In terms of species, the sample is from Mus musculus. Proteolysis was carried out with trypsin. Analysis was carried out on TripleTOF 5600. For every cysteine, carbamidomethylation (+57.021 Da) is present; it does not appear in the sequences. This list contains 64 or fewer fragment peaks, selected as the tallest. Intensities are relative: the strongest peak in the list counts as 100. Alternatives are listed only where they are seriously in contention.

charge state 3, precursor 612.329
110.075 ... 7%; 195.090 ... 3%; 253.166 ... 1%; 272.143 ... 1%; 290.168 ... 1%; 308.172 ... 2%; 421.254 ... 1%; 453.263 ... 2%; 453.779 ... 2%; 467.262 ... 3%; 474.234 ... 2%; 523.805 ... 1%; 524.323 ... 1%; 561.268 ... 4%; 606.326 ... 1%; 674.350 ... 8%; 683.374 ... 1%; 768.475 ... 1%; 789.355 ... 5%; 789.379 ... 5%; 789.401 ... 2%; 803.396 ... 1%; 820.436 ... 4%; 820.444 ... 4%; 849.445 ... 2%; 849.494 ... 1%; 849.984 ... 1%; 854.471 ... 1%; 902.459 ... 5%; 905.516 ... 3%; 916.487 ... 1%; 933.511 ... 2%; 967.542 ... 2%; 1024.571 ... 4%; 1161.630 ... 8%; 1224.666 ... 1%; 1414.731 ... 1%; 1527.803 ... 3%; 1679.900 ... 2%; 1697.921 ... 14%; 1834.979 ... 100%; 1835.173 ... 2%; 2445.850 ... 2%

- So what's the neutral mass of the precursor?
  That works out to 1833.965 Da: (m/z − 1.00728) × 3.

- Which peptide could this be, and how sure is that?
  HGILRENIIDLSNANR
Conf.: 99%
Lower-ranked matches: none close

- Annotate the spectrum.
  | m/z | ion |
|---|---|
| 1834.979 | precursor |
| 1697.921 | y15 |
| 1161.630 | b10 |
| 674.350 | y6 |
| 789.379 | y7 |
| 902.459 | y8 |
| 561.268 | y5 |
| 820.444 | b7 |
| 467.262 | b8++ |
| 195.090 | b2 |
| 1527.803 | y13 |
| 1679.900 | y15-H2O |
| 474.234 | y4 |
| 849.445 | y15++ |
| 933.511 | b8 |
| 308.172 | b3 |
| 803.396 | b7-NH3 |
| 1414.731 | y12 |
| 523.805 | b9++ |
| 606.326 | precursor-H2O+++ |
| 421.254 | b4 |
| 916.487 | b8-NH3 |

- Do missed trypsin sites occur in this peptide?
  The sequence shows 1: after R5.

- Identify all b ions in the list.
  b2, b3, b4, b7, b8, b9 and b10.

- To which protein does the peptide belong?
  Major urinary protein 11 (Mup11, P04938), residues 160 to 175; number of other genes with the same peptide: 12.